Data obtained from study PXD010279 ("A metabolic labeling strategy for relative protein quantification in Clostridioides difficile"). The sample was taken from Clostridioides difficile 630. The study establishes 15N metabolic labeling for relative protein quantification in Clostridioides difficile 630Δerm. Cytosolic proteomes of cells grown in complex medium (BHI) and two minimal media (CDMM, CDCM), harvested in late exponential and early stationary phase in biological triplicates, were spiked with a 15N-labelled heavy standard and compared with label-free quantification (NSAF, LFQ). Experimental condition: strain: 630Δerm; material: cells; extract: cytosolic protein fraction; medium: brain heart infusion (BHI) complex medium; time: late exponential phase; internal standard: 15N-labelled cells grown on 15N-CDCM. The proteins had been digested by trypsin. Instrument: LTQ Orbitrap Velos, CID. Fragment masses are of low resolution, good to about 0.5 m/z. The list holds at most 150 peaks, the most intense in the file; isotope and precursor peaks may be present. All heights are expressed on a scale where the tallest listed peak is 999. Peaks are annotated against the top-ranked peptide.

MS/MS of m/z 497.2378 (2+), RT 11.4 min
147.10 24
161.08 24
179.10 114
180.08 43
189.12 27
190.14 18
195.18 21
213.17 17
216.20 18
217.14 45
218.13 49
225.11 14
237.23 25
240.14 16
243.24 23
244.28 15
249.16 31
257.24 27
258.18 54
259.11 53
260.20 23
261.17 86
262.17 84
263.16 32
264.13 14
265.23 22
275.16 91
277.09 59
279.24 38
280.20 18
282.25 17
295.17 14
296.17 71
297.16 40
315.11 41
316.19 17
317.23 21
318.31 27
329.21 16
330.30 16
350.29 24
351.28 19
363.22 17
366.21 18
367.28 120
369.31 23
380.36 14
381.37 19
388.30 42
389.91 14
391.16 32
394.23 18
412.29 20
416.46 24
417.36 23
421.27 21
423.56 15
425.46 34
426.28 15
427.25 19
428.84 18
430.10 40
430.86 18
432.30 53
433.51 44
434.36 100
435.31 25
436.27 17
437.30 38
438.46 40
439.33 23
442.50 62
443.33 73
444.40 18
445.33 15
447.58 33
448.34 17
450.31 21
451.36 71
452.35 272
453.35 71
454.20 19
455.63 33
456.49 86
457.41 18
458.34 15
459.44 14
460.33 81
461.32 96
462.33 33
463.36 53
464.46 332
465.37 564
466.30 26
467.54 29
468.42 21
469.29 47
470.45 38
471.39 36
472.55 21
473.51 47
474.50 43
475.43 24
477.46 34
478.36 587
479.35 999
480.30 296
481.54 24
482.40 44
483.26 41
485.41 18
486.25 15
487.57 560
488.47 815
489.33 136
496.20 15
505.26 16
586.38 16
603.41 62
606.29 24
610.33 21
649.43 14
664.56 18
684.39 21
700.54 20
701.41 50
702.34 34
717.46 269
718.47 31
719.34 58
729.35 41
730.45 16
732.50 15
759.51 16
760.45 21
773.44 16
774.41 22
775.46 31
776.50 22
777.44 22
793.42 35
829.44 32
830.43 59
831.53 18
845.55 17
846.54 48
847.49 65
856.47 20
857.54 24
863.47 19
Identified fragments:
m/z 147.10: y1
m/z 249.16: a2
m/z 257.24: y2-H2O
m/z 258.18: y2-NH3
m/z 275.16: y2
m/z 277.09: b2
m/z 388.30: y3
m/z 391.16: b3
m/z 488.47: precursor-H2O++
m/z 489.33: y4
m/z 603.41: y5
m/z 606.29: b5
m/z 717.46: y6
m/z 718.47: y6 isotope
m/z 719.34: b6
m/z 830.43: b7-NH3
m/z 831.53: b7-NH3 isotope
m/z 846.54: y7
m/z 847.49: b7
ID: M[Oxidation]ENNTIQK (99%)
Modified residues: oxidation on M1; Theoretical neutral mass: 992.4597 Da; Cleavages seen: 7 of 7; Source protein: Diguanylate kinase signaling protein (CD630_33650, Q180L1); Protein positions: 1-8; Protein's organism: Clostridioides difficile; Residues whose order the peaks leave open: none